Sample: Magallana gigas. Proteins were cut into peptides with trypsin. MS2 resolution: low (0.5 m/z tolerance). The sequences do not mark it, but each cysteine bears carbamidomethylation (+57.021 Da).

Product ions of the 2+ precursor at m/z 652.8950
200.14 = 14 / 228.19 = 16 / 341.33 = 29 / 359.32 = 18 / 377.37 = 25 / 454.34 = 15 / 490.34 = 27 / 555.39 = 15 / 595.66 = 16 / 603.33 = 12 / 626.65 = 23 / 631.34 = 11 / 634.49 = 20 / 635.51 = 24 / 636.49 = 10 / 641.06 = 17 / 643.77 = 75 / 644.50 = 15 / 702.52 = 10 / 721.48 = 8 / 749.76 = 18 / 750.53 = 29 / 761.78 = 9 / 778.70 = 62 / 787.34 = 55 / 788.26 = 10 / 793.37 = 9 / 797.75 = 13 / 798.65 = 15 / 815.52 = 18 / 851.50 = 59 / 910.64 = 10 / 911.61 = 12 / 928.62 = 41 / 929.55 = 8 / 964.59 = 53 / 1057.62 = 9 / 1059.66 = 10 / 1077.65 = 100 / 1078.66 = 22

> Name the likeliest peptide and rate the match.
* NILLTFLLETK, 99%

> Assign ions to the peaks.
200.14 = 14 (a2) / 228.19 = 16 (b2) / 341.33 = 29 (b3) / 359.32 = 18 (y3-H2O) / 377.37 = 25 (y3) / 454.34 = 15 (b4) / 490.34 = 27 (y4) / 555.39 = 15 (b5) / 595.66 = 16 (unassigned) / 603.33 = 12 (y5) / 626.65 = 23 (unassigned) / 631.34 = 11 (unassigned) / 634.49 = 20 (unassigned) / 635.51 = 24 (unassigned) / 636.49 = 10 (unassigned) / 641.06 = 17 (unassigned) / 643.77 = 75 (precursor-H2O++) / 644.50 = 15 (unassigned) / 702.52 = 10 (b6) / 721.48 = 8 (unassigned) / 749.76 = 18 (unassigned) / 750.53 = 29 (y6) / 761.78 = 9 (unassigned) / 778.70 = 62 (unassigned) / 787.34 = 55 (unassigned) / 788.26 = 10 (unassigned) / 793.37 = 9 (unassigned) / 797.75 = 13 (unassigned) / 798.65 = 15 (unassigned) / 815.52 = 18 (b7) / 851.50 = 59 (y7) / 910.64 = 10 (b8-H2O) / 911.61 = 12 (b8-NH3) / 928.62 = 41 (b8) / 929.55 = 8 (b8 isotope) / 964.59 = 53 (y8) / 1057.62 = 9 (b9) / 1059.66 = 10 (y9-H2O) / 1077.65 = 100 (y9) / 1078.66 = 22 (y9 isotope)

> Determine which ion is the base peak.
m/z 1077.65 represents y9, namely the last 9 residues (LLTFLLETK), charge 1+.

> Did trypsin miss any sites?
Count: 0.

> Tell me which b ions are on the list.
b2, b3, b4, b5, b6, b7, b8 and b9.